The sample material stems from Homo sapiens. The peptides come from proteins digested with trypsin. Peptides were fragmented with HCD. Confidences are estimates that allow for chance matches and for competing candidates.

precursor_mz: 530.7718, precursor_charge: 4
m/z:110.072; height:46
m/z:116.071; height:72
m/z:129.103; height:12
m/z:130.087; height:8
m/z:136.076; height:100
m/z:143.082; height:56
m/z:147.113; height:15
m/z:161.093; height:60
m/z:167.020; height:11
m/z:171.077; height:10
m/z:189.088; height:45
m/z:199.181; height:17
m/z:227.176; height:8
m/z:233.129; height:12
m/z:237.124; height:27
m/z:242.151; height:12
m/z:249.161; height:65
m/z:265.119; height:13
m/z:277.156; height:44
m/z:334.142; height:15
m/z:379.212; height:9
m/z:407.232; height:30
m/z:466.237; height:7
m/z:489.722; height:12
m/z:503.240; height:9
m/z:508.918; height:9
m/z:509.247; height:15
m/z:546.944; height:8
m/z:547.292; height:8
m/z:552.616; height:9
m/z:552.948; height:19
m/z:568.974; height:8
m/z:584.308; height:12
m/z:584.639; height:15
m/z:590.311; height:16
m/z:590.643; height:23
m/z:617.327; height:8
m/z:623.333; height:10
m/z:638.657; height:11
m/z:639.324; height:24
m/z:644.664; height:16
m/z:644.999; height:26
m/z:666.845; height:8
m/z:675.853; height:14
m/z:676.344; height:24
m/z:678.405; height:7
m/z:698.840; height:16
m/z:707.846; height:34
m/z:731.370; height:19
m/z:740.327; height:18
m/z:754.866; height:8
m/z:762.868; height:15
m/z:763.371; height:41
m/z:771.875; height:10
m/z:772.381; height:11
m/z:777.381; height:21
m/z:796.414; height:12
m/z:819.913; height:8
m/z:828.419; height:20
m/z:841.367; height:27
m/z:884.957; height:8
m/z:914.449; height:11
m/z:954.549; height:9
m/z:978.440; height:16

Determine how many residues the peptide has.
It has 18 residues.

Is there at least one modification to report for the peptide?
Yes, the peptide has oxidation on M15.

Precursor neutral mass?
Computed: 2119.058 Da. Method: (m/z − 1.00728) × 4.

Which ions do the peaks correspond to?
147.113: y1 +K, 407.232: y3 +PY, 740.327: y6 +GEM(+15.99), 978.440: y8 +HT, 489.722: y8²⁺, 639.324: y11²⁺ +SVI, 707.846: y12²⁺ +H, 771.875: y13²⁺ +Q, 828.419: y14²⁺ +I, 552.616: y14³⁺, 884.957: y15²⁺ +L, 590.311: y15³⁺, 644.664: y16³⁺ +Y, 189.088: b2 +ST, 129.103: y1-H2O, 130.087: y1-NH3, 777.381: y7-CH4SO, 698.840: y12-H2O²⁺, 762.868: y13-H2O²⁺, 763.371: y13-NH3²⁺, 796.414: y14-CH4SO²⁺, 819.913: y14-NH3²⁺, 171.077: b2-H2O, 334.142: b3-H2O, 161.093: a2, 199.181: internal-LI-CO, 227.176: internal-LI, 237.124: internal-TY-CO, 242.151: internal-IQ, 249.161: internal-YL-CO, 265.119: internal-TY, 277.156: internal-YL, 379.212: internal-IQH, 110.072: imm. H, 136.076: imm. Y, 590.643: y15³⁺+i, 644.999: y16³⁺+i, 772.381: y13²⁺+i

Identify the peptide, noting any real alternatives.
STYLIQHSVIHTGEM(+15.99)PYK 99%